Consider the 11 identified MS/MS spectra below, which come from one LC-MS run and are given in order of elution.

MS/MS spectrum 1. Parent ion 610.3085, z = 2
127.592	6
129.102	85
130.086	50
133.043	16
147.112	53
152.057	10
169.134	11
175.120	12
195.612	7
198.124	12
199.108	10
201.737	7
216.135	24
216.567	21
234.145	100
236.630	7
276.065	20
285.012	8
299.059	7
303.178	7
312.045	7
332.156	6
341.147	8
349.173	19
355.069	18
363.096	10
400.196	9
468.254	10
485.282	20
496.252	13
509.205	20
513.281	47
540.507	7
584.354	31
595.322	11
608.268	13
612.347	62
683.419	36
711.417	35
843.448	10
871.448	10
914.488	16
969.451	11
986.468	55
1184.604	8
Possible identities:
- RENIVVC(+57.02)DSK, secure, 99%
Peak identities:
147.112	y1 +K
234.145	y2 +S
349.173	y3 +D
509.205	y4 +C(+57.02)
608.268	y5 +V
400.196	b3 +REN
513.281	b4 +I
612.347	b5 +V
711.417	b6 +V
871.448	b7 +C(+57.02)
986.468	b8 +D
129.102	y1-H2O
130.086	y1-NH3
216.135	y2-H2O
496.252	b4-NH3
595.322	b5-NH3
969.451	b8-NH3
485.282	a4
584.354	a5
683.419	a6
843.448	a7
276.065	int. C(+57.02)D
363.096	int. C(+57.02)DS
133.043	C(cam) immonium

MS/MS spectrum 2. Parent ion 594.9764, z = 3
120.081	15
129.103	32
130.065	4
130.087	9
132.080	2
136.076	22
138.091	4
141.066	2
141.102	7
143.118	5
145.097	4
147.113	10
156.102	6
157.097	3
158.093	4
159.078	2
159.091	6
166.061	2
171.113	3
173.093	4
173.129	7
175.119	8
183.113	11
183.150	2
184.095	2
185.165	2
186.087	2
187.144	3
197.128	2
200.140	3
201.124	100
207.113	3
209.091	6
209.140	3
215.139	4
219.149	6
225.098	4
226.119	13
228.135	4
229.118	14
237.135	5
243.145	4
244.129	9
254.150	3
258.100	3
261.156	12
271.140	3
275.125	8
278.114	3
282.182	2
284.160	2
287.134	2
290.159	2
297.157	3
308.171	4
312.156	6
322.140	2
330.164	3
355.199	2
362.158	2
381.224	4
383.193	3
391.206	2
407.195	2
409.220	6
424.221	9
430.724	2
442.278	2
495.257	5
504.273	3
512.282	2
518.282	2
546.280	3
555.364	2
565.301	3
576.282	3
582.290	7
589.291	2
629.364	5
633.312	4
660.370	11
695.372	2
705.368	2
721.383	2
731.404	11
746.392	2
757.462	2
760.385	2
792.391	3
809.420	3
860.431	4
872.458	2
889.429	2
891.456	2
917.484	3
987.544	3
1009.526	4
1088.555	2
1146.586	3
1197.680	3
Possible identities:
- DLTAVHHSLNLSAYNK, secure, 99%
Peak identities:
147.113	y1 +K
261.156	y2 +N
424.221	y3 +Y
495.257	y4 +A
582.290	y5 +S
695.372	y6 +L
809.420	y7 +N
1009.526	y9 +SL
1146.586	y10 +H
229.118	b2 +DL
330.164	b3 +T
1088.555	b10
129.103	y1-H2O
130.087	y1-NH3
243.145	y2-H2O
244.129	y2-NH3
407.195	y3-NH3
792.391	y7-NH3
633.312	y11-H2O++
312.156	b3-H2O
383.193	b4-H2O
201.124	a2
589.291	precursor-NH3+++
141.066	int. SA-H2O
143.118	int. AV-CO
145.097	int. TA-CO
159.078	int. SA
171.113	int. AV
173.093	int. TA
187.144	int. LT-CO
197.128	int. LT-H2O
200.140	int. LN-CO
209.140	int. VH-CO
215.139	int. LT
225.098	int. HS
228.135	int. LN
237.135	int. VH
275.125	int. HH
278.114	int. YN
308.171	int. AVH
322.140	int. SAY
362.158	int. HHS
409.220	int. TAVH
136.076	Y immonium

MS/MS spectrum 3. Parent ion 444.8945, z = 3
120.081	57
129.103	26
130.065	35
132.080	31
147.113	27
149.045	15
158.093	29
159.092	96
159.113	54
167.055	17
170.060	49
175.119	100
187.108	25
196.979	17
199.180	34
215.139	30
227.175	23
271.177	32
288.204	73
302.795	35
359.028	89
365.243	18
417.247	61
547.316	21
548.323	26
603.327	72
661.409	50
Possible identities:
- KEWGSAAWELR, probable, 90%
Peak identities:
175.119	y1 +R
288.204	y2 +L
417.247	y3 +E
603.327	y4 +W
158.093	y1-NH3
271.177	y2-NH3
159.092	W immonium

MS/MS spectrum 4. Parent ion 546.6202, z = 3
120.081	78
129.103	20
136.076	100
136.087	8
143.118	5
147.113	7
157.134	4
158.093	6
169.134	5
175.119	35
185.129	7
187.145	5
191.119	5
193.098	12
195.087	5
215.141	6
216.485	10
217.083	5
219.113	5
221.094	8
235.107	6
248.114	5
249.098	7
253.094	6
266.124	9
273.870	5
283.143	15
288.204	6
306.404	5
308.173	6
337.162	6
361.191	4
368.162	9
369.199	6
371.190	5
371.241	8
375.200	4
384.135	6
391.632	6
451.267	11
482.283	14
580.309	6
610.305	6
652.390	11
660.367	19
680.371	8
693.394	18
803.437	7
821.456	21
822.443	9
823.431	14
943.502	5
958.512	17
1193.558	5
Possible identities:
- LGYFAQHQLEYLR, secure, 99%
Peak identities:
175.119	y1 +R
288.204	y2 +L
451.267	y3 +Y
580.309	y4 +E
693.394	y5 +L
821.456	y6 +Q
958.512	y7 +H
158.093	y1-NH3
803.437	y6-H2O
143.118	a2
191.119	int. FA-CO
193.098	int. GY-CO
219.113	int. FA
221.094	int. GY
266.124	int. QH
337.162	int. AQH
368.162	int. GYF
371.190	int. QLE
120.081	F immonium
136.076	Y immonium

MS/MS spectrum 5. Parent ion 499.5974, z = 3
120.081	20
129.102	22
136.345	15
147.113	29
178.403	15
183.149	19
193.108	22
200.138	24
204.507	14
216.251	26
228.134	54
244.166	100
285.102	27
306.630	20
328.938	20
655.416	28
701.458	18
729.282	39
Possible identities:
- HM(+15.99)LSDEILNLAPK, probable, 90%
Peak identities:
147.113	y1 +K
244.166	y2 +P
655.416	y6
285.102	b2 +HM(+15.99)
729.282	b6
129.102	y1-H2O
200.138	int. LN-CO
228.134	int. LN

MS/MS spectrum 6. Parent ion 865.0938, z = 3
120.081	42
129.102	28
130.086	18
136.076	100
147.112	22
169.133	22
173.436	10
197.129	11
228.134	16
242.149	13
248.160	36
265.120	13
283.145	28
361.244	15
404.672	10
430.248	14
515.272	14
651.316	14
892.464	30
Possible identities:
- GAINHSALQHYIQDAGETYYLTK, probable, 90%
Peak identities:
147.112	y1 +K
248.160	y2 +T
361.244	y3 +L
242.149	b3 +GAI
651.316	b7
892.464	b9 +LQ
129.102	y1-H2O
130.086	y1-NH3
228.134	int. IN
265.120	int. TY
136.076	Y immonium

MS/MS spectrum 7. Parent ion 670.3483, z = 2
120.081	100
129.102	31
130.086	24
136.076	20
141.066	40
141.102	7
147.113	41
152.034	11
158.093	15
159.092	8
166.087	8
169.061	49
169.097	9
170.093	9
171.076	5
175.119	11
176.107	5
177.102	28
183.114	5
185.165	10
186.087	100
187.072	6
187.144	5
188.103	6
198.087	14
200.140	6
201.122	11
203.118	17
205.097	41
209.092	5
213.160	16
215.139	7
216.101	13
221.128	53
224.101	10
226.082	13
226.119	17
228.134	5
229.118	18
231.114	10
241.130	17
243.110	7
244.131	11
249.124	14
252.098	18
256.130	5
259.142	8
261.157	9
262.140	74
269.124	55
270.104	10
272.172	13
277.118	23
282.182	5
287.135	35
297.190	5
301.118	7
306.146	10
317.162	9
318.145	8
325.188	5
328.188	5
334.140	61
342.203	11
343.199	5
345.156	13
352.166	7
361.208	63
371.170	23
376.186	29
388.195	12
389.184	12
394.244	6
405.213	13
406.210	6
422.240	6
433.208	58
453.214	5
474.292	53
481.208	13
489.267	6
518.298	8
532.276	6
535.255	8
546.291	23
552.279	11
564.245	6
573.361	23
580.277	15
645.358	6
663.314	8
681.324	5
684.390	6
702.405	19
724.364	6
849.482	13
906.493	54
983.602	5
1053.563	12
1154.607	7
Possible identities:
- ANTFGFEVIVDK, secure, 99%
Peak identities:
147.113	y1 +K
262.140	y2 +D
361.208	y3 +V
474.292	y4 +I
573.361	y5 +V
702.405	y6 +E
906.493	y8 +GF
1053.563	y9 +F
1154.607	y10 +T
186.087	b2 +AN
287.135	b3 +T
129.102	y1-H2O
130.086	y1-NH3
244.131	y2-H2O
343.199	y3-H2O
684.390	y6-H2O
169.061	b2-NH3
269.124	b3-H2O
158.093	a2
259.142	a3
177.102	int. FG-CO
185.165	int. VI-CO
201.122	int. EV-CO
205.097	int. FG
213.160	int. VI
221.128	int. TF-CO
229.118	int. EV
231.114	int. TF-H2O
249.124	int. TF
277.118	int. FE
306.146	int. TFG
328.188	int. IVD
334.140	int. GFE
342.203	int. EVI
352.166	int. FGF
376.186	int. FEV
433.208	int. GFEV
453.214	int. TFGF
481.208	int. FGFE
120.081	F immonium

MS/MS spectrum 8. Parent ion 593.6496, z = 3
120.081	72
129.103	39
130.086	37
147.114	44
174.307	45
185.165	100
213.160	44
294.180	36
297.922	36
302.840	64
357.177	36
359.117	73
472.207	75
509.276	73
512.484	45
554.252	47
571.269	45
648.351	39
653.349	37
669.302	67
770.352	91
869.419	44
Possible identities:
- VLDNEIILVTC(+57.02)GSAFK, secure, 99%
Peak identities:
147.114	y1 +K
294.180	y2 +F
509.276	y5 +GSA
669.302	y6 +C(+57.02)
770.352	y7 +T
869.419	y8 +V
213.160	b2 +VL
571.269	b5 +DNE
129.103	y1-H2O
130.086	y1-NH3
554.252	b5-NH3
185.165	a2
357.177	int. NEI
359.117	int. DNE
472.207	int. LDNE
120.081	F immonium

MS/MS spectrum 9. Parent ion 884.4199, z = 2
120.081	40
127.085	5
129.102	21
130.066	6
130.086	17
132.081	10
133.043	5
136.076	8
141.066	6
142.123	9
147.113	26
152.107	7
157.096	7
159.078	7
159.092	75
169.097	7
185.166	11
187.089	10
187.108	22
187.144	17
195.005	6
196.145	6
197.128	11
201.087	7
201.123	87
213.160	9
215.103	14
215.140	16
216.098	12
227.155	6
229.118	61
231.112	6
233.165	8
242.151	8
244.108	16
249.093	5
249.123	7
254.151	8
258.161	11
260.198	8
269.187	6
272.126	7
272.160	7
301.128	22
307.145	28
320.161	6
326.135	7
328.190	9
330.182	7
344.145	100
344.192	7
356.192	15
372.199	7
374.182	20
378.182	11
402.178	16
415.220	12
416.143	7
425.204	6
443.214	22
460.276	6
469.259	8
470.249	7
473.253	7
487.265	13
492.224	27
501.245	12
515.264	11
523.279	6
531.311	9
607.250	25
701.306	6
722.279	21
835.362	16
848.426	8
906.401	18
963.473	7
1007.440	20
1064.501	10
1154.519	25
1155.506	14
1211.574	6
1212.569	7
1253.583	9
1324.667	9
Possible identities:
- LTGGWVFTALDDNAC(+57.02)K, secure, 99%
Peak identities:
147.113	y1 +K
307.145	y2 +C(+57.02)
378.182	y3 +A
492.224	y4 +N
607.250	y5 +D
722.279	y6 +D
835.362	y7 +L
906.401	y8 +A
1007.440	y9 +T
1154.519	y10 +F
1253.583	y11 +V
215.140	b2 +LT
272.160	b3 +G
515.264	b5 +GW
129.102	y1-H2O
130.086	y1-NH3
197.128	b2-H2O
254.151	b3-H2O
187.144	a2
487.265	a5
216.098	int. TGG
301.128	int. GGW
320.161	int. FTA
402.178	int. TGGW
416.143	int. DDNA
120.081	F immonium
133.043	C(cam) immonium
159.092	W immonium
Likely interfering peptide: DIDVLFTDSTEAEAIK [z=2] - b2 229.118, y2 260.198, b3 344.145, b4 443.214, y4 460.276, y5 531.311, y11 1211.574, y12 1324.667

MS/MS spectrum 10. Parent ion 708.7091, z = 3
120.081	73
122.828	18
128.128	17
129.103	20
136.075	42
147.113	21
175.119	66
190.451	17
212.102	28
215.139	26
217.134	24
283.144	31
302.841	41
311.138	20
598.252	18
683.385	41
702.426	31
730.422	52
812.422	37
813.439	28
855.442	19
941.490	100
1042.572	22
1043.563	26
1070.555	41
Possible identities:
- LSIRPYPNELEETFFLR, probable, 90%
Peak identities:
175.119	y1 +R
683.385	y5
812.422	y6 +E
730.422	b6
1070.555	b9 +PNE
702.426	a6
212.102	int. PN
120.081	F immonium
136.075	Y immonium

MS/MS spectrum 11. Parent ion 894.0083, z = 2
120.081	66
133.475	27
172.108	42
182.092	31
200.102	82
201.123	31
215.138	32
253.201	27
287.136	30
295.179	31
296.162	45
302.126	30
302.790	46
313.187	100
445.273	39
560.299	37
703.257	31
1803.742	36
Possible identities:
- QALLSIFNNLLDNAIK, probable, 90%
Peak identities:
445.273	y4
560.299	y5 +D
200.102	b2 +QA
313.187	b3 +L
182.092	b2-H2O
295.179	b3-H2O
296.162	b3-NH3
172.108	a2
201.123	int. LS
120.081	F immonium

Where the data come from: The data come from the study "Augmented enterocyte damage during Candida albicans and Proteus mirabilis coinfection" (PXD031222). Species in the dataset: Candida albicans and Proteus mirabilis HI4320. Sample conditions: strain: HI4320; medium: KBM cell culture medium; treatment: none (unconditioned medium); time: 5 h. The digestion used trypsin. The measurements were made on Q Exactive HF.